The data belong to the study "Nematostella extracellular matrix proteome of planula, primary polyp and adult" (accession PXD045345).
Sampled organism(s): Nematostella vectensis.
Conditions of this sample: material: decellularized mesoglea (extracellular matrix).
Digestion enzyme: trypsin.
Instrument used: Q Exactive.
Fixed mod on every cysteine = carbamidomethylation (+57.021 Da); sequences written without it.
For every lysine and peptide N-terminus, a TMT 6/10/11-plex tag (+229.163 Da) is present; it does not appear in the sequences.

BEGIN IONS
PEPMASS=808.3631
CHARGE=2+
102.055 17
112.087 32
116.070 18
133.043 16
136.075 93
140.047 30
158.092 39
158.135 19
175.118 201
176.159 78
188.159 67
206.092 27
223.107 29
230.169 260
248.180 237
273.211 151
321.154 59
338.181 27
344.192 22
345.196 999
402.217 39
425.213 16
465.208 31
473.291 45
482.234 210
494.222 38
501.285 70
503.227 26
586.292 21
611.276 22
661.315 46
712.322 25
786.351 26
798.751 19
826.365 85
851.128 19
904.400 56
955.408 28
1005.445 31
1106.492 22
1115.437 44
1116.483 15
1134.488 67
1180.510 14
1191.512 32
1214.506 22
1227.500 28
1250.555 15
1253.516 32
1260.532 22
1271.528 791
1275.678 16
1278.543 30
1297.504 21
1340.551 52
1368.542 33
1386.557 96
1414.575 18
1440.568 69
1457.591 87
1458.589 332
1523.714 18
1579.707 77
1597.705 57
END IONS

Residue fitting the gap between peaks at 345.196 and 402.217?
Observed difference: 57.021. Matching residue: glycine (G). Residue mass: 57.021.

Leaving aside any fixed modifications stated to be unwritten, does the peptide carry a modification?
Yes, the peptide has deamidation on N1.

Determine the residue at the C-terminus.
Arginine, written R.

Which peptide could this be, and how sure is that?
N[+0.9840]GVCENTEGSYR 99%

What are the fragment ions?
imm E at 102.055, imm R-17 at 112.087, imm C(cam) at 133.043, imm Y at 136.075, y1-17 at 158.092, y1 at 175.118, intact tag at 230.169, y2-17 at 321.154, y2 at 338.181, b1 at 345.196, b2 at 402.217, y3 at 425.213, y4-17 at 465.208, a3 at 473.291, y4 at 482.234, b3 at 501.285, y5 at 611.276, b4 at 661.315, y6 at 712.322, y7 at 826.365, b6 at 904.400, y8 at 955.408, b7 at 1005.445, a8 at 1106.492, y9 at 1115.437, b8-18 at 1116.483, b8 at 1134.488, b9 at 1191.512, y10 at 1214.506, a10 at 1250.555, y11-18 at 1253.516, b10-18 at 1260.532, y11 at 1271.528, b10 at 1278.543

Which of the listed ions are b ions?
b1, b2, b3, b4, b6, b7, b8, b9 and b10.

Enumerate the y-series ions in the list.
y1, y2, y3, y4, y5, y6, y7, y8, y9, y10 and y11.

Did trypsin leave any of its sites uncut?
No missed sites.

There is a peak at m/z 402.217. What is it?
The signal at m/z 402.217 is annotated b2: the first 2 residues (NG), charge 1+.